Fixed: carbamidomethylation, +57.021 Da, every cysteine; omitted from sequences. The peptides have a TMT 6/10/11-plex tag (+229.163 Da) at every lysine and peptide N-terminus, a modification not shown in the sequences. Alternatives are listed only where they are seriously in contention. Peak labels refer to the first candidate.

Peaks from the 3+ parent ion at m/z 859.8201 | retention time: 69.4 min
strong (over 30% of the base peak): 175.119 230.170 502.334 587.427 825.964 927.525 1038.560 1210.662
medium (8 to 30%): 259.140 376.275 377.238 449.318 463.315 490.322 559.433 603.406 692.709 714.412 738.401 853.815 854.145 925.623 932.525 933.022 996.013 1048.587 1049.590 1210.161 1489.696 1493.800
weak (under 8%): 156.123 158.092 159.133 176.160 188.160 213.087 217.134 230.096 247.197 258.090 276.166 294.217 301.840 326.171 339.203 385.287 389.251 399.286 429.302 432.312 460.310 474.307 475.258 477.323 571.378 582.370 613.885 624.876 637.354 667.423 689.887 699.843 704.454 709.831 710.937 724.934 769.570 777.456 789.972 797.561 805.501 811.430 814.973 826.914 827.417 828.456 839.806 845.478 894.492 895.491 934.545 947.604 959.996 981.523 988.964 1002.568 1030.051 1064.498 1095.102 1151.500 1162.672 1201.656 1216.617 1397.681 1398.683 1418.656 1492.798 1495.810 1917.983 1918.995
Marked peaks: -
First choice: no confident match

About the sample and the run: Species sampled: Haliotis discus hannai. The study asks why abalone movement behaviour differs between day and night. Cerebral ganglia of Haliotis discus hannai were collected at midnight (group D) and noon (group L) and compared by TMT quantitative proteomics; the labelled peptide mix was fractionated into 10 fractions, each run once. Recorded for this sample: run type: fraction series; material: cerebral ganglion; time of day: 00:00 (group D) and 12:00 (group L) mixed in TMT set. Proteins were subjected to digestion with trypsin. Run on LTQ FT, fragmented with HCD.